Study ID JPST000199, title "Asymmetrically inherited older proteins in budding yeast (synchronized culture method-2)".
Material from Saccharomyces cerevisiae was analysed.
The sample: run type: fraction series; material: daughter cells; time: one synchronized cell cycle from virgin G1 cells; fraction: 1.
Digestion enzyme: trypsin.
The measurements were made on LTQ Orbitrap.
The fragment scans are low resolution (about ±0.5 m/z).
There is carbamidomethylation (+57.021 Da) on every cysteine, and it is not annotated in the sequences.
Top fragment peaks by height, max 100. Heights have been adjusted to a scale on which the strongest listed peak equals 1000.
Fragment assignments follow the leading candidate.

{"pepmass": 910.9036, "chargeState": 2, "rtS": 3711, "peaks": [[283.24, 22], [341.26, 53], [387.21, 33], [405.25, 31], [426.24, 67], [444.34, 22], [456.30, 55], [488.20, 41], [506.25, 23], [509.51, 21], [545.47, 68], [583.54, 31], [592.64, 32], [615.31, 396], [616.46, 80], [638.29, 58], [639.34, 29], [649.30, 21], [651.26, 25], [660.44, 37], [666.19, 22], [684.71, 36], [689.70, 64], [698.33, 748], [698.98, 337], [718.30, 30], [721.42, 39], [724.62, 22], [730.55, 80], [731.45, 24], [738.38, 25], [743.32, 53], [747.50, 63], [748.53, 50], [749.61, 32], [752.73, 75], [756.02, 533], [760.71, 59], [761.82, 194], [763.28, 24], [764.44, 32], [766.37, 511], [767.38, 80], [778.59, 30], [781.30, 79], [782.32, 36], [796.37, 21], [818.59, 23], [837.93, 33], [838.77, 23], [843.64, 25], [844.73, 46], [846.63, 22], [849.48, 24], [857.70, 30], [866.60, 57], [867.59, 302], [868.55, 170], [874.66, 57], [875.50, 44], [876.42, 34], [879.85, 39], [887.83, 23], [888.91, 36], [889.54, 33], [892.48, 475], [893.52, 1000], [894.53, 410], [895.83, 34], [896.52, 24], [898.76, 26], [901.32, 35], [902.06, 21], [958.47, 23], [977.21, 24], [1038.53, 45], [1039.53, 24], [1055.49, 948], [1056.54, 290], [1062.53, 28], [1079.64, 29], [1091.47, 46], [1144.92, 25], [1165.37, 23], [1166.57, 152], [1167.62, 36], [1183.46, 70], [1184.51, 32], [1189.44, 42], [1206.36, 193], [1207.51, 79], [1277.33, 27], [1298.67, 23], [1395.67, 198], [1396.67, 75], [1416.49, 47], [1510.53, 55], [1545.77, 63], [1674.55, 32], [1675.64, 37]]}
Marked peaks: 405.25 y3 +EEK | 615.31 y5 +PI | 730.55 y6 +D | 958.47 y8 +NN | 1055.49 y9 +P | 1183.46 y10 +Q | 1298.67 y11 +D | 1395.67 y12 +P | 698.33 y12++ | 1510.53 y13 +D | 756.02 y13++ | 426.24 b3 +FYD | 638.29 b5 +PD | 766.37 b6 +Q | 1091.47 b9 +PNN | 1206.36 b10 +D | 1416.49 b12 +PI | 1545.77 b13 +E | 1674.55 b14 +E | 387.21 y3-H2O | 1038.53 y9-NH3 | 1166.57 y10-NH3 | 1189.44 b10-NH3 | 283.24 a2 | 738.38 a6 | 616.46 y5 M+1 | 639.34 b5 M+1 | 731.45 y6 M+1 | 767.38 b6 M+1 | 1039.53 y9-NH3 M+1 | 1056.54 y9 M+1 | 1167.62 y10-NH3 M+1 | 1184.51 y10 M+1 | 1207.51 b10 M+1 | 1396.67 y12 M+1 | 1675.64 b14 M+1
Call: FYDPDQPNNDPIEEK
Confidence: 99%
Mods: none | Chemical formula: C80H113N19O30 | Precursor mass error: +1.4 ppm | Intensity explained: 51% | Protein: Phosphatidylinositol 3-kinase VPS34 (VPS34, P22543) | Residues: 266-280 | Species: Saccharomyces cerevisiae | Observed mass: 1819.793 Da | Order not fixed by the main ion series: F1-Y2, P11-I12